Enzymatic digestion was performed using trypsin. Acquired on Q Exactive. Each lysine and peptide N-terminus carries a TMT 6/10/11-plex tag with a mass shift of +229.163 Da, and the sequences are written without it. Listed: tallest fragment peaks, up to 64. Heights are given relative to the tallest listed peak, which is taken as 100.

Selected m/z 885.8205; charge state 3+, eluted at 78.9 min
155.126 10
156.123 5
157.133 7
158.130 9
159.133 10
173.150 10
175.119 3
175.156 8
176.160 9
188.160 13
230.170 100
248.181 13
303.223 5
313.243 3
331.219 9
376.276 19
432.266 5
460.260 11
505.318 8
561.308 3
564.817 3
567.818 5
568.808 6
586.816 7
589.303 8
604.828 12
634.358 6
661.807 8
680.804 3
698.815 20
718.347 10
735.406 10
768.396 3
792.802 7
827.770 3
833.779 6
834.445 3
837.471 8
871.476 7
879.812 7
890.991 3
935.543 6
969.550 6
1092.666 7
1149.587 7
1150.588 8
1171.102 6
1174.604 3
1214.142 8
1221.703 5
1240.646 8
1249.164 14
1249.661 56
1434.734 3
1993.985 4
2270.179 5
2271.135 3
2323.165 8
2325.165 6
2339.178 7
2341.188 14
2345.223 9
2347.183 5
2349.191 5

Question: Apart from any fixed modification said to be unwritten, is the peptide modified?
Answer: None.

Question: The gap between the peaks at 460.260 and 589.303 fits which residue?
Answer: The match is glutamate (E): gap 129.043, residue mass 129.043.

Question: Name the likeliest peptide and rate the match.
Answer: TEEETKEEEKTEEK
Match probability: 0.99

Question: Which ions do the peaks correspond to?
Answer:
m/z 376.276: y1+
m/z 505.318: y2+
m/z 634.358: y3+
m/z 735.406: y4+
m/z 1092.666: y5+
m/z 1221.703: y6+
m/z 969.550: y10++
m/z 331.219: b1+
m/z 460.260: b2+
m/z 589.303: b3+
m/z 718.347: b4+
m/z 1434.734: b8+
m/z 303.223: a1+
m/z 432.266: a2+
m/z 561.308: a3+
m/z 879.812: precursor-H2O+++
m/z 230.170: intact tag

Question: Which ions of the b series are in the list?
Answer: b1, b2, b3, b4 and b8.